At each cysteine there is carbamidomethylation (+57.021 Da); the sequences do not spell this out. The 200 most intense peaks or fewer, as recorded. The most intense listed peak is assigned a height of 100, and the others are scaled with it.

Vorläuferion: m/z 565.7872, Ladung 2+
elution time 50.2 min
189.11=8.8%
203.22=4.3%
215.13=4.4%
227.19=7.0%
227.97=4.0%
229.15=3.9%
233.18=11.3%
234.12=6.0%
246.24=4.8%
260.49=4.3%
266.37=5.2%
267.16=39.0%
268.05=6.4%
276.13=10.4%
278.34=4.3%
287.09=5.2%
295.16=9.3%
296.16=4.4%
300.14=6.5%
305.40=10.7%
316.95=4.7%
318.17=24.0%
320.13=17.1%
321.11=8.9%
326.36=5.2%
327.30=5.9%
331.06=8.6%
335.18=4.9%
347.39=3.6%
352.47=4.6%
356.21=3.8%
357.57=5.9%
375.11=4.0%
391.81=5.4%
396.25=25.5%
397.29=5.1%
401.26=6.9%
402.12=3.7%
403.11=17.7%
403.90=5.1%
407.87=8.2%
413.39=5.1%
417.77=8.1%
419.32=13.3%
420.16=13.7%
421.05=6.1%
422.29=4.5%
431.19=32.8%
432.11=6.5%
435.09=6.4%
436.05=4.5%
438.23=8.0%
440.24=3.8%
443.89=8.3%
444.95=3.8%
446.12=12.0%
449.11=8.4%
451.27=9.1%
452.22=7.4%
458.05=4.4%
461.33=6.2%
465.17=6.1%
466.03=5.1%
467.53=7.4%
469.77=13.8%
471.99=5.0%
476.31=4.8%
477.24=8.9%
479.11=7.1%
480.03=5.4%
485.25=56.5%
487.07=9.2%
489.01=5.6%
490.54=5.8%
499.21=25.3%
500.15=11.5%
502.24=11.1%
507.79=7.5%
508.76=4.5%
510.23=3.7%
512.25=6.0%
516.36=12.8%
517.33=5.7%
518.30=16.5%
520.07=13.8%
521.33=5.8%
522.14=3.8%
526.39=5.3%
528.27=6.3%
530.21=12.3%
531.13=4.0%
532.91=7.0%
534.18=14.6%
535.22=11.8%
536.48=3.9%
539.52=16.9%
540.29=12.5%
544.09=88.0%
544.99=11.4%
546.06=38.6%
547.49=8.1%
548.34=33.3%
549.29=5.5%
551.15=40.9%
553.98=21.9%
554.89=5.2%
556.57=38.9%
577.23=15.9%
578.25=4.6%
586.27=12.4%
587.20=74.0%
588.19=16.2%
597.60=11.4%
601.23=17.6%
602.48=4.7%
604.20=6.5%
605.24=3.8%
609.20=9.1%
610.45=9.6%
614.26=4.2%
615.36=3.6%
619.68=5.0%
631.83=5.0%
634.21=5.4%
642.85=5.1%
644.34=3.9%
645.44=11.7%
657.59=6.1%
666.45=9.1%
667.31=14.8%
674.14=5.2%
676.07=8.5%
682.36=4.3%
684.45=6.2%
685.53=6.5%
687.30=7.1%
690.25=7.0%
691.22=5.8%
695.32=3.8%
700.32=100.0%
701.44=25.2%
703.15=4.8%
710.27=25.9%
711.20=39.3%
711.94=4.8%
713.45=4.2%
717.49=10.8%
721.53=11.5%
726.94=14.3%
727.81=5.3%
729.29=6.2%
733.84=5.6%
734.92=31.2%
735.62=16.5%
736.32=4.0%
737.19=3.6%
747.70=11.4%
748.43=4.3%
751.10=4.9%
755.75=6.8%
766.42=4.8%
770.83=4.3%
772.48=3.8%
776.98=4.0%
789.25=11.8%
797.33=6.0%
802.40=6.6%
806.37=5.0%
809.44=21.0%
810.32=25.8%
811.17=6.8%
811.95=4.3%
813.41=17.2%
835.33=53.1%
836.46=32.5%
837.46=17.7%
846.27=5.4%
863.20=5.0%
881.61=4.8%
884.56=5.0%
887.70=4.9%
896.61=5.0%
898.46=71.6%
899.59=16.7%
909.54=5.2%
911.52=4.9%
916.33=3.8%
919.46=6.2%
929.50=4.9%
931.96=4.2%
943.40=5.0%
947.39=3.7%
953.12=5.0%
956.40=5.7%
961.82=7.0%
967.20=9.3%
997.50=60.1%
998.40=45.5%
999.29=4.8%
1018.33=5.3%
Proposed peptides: {"DSDILGK[Label:13C(6)]YVD": "99%"}
Calculated mass: 1129.5598 Da
Error: -0.0 ppm
Share of listed intensity explained: 31%
Species: Mus musculus
Fragment matches: 233.18 [y2+]; 396.25 [y3+]; 530.21 [y4+]; 587.20 [y5+]; 700.32 [y6+]; 813.41 [y7+]; 318.17 [b3+]; 431.19 [b4+]; 544.09 [b5+]; 601.23 [b6+]; 898.46 [b8+]; 997.50 [b9+]; 403.11 [a4+]; 556.57 [p-H2O++]; 397.29 [y3+ iso1]; 432.11 [b4+ iso1]; 531.13 [y4+ iso1]; 544.99 [b5+ iso1]; 588.19 [y5+ iso1]; 701.44 [y6+ iso1]; 899.59 [b8+ iso1]; 998.40 [b9+ iso1]

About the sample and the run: Sample organism: Mus musculus. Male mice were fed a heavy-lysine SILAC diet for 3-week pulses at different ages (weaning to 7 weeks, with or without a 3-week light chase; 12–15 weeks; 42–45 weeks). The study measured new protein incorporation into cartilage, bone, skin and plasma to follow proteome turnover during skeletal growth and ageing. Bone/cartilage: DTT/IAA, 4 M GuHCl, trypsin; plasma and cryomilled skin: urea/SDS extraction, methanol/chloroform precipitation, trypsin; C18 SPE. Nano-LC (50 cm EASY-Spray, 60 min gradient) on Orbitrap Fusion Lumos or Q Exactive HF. The sample: treatment: pulsed SILAC heavy lysine diet. The digesting enzyme was trypsin. Precursors were fragmented using CID. Fragment masses are of low resolution, good to about 0.5 m/z.